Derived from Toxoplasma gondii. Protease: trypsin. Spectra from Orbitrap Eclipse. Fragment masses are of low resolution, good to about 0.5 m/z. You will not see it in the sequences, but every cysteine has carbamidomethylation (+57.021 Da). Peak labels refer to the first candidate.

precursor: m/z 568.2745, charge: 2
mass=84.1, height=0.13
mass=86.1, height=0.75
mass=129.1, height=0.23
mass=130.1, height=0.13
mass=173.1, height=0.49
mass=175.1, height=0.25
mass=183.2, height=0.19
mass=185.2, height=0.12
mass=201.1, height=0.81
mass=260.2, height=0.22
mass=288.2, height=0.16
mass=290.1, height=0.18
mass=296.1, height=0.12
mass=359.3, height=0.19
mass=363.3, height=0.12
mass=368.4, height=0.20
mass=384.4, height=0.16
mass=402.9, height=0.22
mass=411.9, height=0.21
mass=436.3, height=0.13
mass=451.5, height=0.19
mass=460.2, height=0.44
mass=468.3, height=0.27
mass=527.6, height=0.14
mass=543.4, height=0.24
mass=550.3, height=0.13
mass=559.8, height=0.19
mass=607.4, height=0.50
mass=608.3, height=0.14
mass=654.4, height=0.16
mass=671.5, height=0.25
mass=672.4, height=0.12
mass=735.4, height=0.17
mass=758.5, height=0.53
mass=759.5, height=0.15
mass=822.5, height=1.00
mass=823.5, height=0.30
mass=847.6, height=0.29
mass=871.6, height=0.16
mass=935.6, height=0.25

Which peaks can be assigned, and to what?
86.1 Imm-L/I, 173.1 a2, 175.1 y1, 201.1 b2, 290.1 y2, 296.1 b3-H2O, 368.4 y6++, 411.9 y7++, 460.2 y4, 468.3 y8++, 607.4 y5, 608.3 y5 isotope, 735.4 y6, 822.5 y7, 823.5 y7 isotope

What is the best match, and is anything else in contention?
1) EALSQM(+15.99)GIDR: 0.99

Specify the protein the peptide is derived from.
Transmembrane protein (TGME49_299780, S8G1N9), residues 95 to 104.

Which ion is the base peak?
You are looking at y7 at m/z 822.5, which corresponds to the last 7 residues (SQMGIDR), charge 1+.

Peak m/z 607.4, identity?
m/z 607.4, ion y5, the last 5 residues (MGIDR), charge 1+.

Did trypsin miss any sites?
No missed sites.